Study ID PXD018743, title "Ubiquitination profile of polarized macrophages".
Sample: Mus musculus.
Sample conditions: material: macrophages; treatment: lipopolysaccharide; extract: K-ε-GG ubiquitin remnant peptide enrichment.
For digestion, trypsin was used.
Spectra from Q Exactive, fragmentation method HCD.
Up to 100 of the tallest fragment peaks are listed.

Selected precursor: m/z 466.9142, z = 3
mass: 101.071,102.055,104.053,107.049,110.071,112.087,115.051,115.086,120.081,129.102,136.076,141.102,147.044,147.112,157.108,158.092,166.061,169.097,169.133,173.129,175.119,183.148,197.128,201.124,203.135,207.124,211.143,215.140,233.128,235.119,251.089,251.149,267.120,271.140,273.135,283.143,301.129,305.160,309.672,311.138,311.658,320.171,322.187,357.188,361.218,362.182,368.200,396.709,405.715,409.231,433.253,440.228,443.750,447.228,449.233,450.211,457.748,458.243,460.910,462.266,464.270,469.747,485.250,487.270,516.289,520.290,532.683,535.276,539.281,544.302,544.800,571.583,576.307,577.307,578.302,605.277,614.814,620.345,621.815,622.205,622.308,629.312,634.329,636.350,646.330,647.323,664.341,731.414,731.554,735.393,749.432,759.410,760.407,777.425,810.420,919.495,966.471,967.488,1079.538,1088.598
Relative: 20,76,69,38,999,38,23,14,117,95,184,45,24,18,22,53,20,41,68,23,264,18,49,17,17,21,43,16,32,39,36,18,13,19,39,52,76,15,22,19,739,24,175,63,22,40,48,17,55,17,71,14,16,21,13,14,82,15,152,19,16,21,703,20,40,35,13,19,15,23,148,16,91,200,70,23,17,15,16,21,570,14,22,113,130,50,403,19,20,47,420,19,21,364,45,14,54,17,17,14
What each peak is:
mz,ion
175.12,y1
462.27,y4
622.31,y5
311.66,y5^2
735.39,y6
368.20,y6^2
396.71,y7^2
664.34,b5
777.43,b6
157.11,y1-H2O
158.09,y1-NH3
605.28,y5-NH3
646.33,b5-H2O
647.32,b5-NH3
760.41,b6-NH3
460.91,parent-H2O^3
101.07,Q immonium
112.09,R-NH3 immonium
Top hit: [Gln->pyro-Glu]-QPK[GG]RGLC[Carbamidomethyl]SSLR
Est. probability: 0.80
Runners-up: other, 0.20
Observed mass: 1397.721 Da